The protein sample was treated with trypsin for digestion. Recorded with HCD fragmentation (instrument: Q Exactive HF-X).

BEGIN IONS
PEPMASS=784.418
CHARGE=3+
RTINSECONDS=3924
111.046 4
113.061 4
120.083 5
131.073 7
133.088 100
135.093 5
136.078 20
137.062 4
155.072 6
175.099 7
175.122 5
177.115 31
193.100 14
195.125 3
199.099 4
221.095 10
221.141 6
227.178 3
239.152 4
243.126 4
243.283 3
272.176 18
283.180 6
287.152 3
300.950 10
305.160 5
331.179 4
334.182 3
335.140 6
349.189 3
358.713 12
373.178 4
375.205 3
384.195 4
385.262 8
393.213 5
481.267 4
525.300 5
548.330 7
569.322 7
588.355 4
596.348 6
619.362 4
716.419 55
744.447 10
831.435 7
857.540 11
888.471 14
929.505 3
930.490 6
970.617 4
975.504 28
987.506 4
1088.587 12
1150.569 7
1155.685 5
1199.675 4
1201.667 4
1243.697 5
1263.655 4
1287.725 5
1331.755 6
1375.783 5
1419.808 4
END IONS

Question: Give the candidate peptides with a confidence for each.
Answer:
#1 GYNPTGQIVGYLLSGDPAYIPR [99%]

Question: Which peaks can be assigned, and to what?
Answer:
y1+: 175.122
y2+: 272.176
y3+: 385.262
y4+: 548.330
y5+: 619.362
y6+: 716.419
y6++: 358.713
y8+: 888.471
y9+: 975.504
y10+: 1088.587
y11+: 1201.667
b2+: 221.095
b3+: 335.140
b9+: 930.490
b10+: 987.506
b11+: 1150.569
b12+: 1263.655
a2+: 193.100
internal GYL: 334.182
internal LSGD: 373.178
internal PTGQ: 384.195
internal PTGQIV: 596.348
Y immonium: 136.078

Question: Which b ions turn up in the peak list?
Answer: b2, b3, b9, b10, b11 and b12.